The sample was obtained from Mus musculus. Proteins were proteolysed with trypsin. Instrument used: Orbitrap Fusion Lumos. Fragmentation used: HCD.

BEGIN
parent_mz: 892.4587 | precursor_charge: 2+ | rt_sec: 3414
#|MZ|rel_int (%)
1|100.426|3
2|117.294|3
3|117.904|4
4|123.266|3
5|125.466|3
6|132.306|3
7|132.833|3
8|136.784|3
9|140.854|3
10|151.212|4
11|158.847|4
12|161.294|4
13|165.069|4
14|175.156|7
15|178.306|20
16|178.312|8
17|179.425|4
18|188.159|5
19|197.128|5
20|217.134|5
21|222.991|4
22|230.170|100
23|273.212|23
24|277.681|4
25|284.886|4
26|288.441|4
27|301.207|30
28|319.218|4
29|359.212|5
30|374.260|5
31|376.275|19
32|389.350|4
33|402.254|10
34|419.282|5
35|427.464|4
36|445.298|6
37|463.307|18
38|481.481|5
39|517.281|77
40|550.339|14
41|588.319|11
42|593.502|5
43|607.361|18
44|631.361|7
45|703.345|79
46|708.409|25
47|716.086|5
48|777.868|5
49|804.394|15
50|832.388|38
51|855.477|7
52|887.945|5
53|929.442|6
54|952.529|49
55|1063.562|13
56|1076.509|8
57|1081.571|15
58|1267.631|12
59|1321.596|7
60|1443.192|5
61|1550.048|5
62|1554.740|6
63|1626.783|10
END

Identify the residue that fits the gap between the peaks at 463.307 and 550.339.
With a residue mass of 87.032, serine (S) matches the gap of 87.032.

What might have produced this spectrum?
(+229.16)-ATDADEPFTGSSK(+229.16)
P(correct): 0.99

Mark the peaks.
230.170: cleaved tag | 273.212: a1 | 301.207: b1 | 374.260: a2 | 376.275: y1 | 402.254: b2 | 445.298: y2-H2O | 463.307: y2 | 517.281: b3 | 550.339: y3 | 588.319: b4 | 607.361: y4 | 703.345: b5 | 708.409: y5 | 804.394: a6 | 832.388: b6 | 855.477: y6 | 929.442: b7 | 952.529: y7 | 1063.562: y8-H2O | 1076.509: b8 | 1081.571: y8 | 1267.631: y10

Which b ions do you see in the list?
b1, b2, b3, b4, b5, b6, b7 and b8.